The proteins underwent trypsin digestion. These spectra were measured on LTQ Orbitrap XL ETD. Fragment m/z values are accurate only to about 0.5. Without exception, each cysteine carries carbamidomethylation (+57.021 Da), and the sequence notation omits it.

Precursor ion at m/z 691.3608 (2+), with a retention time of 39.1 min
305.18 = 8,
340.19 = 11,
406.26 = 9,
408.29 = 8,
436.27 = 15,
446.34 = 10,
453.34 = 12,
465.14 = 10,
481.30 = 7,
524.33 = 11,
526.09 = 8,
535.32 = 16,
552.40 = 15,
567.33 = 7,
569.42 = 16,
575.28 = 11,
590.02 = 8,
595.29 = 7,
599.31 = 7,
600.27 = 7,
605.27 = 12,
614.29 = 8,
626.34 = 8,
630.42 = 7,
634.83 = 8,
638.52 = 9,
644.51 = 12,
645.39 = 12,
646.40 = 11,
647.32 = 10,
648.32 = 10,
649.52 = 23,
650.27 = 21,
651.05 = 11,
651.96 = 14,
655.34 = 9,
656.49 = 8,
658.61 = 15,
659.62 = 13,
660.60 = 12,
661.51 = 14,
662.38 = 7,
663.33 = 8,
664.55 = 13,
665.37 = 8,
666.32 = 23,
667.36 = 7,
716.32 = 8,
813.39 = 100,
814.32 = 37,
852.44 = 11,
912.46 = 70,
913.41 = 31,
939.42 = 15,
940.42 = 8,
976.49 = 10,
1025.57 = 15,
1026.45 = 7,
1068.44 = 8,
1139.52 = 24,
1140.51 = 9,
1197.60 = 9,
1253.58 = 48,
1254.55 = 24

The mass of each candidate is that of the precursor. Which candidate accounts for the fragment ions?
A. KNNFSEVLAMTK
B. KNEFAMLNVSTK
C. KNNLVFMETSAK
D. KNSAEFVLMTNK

The answer is C. Matched b and y ions: 5 for A, 6 for B, 12 for C and 3 for D.

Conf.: 99%
Annotated peaks:
y7: 813.39
y8: 912.46
y11: 1253.58
y7 M+1: 814.32
y8 M+1: 913.41
y11 M+1: 1254.55
y10: 1139.52
y6: 666.32
y5: 535.32
b5: 569.42
y9: 1025.57
b5-NH3: 552.40
b4-NH3: 453.34
b3-NH3: 340.19
b8: 976.49
y4: 406.26
y10 M+1: 1140.51
b6: 716.32
y3: 305.18
y6 M+1: 667.36
y9 M+1: 1026.45